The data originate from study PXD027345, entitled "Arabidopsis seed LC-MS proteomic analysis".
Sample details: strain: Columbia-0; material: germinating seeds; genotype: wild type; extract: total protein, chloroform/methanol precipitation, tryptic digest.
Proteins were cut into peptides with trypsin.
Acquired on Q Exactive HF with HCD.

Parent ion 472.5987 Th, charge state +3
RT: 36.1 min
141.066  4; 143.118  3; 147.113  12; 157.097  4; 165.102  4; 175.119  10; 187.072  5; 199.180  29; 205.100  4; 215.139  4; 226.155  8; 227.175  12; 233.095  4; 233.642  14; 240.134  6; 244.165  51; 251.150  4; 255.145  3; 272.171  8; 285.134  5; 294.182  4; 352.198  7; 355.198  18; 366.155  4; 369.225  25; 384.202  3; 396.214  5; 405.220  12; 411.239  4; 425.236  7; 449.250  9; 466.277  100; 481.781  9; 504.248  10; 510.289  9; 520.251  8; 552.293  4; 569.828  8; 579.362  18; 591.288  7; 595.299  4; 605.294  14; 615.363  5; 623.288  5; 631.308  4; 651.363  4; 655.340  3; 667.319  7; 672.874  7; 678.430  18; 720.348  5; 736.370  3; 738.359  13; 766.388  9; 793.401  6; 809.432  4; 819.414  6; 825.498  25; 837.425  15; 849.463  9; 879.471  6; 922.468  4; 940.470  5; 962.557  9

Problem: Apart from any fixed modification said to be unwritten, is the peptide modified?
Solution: Yes. Present: deamidation on N2.

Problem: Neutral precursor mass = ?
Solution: 1414.774 Da = 3 × (m/z − 1.00728).

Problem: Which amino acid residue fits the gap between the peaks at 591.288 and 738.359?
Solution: Gap of 147.071 observed, consistent with residue mass 147.068 for phenylalanine (F).

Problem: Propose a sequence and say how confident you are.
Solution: AN(deam)GPLHFVIPPPR
Probability correct: 99%

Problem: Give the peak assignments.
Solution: 175.12 y1, 187.07 b2, 233.64 y4++, 251.15 int(LH), 255.15 y2-NH3, 272.17 y2, 285.13 int(HF), 352.20 y3-NH3, 369.23 y3, 384.20 int(HFV), 449.25 y4-NH3, 466.28 y4, 481.78 y8++, 579.36 y5, 591.29 b6, 615.36 y11++, 672.87 y12++, 678.43 y6, 720.35 b7-H2O, 738.36 b7, 809.43 a8, 819.41 b8-H2O, 825.50 y7, 837.43 b8, 962.56 y8

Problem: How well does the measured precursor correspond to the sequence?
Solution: The calculated value is m/z 472.5980, and the resulting error is +1.5 ppm.

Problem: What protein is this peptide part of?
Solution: 12S seed storage protein CRD (CRD, Q9ZWA9), residues 249 to 261 (shared; other genes: 2).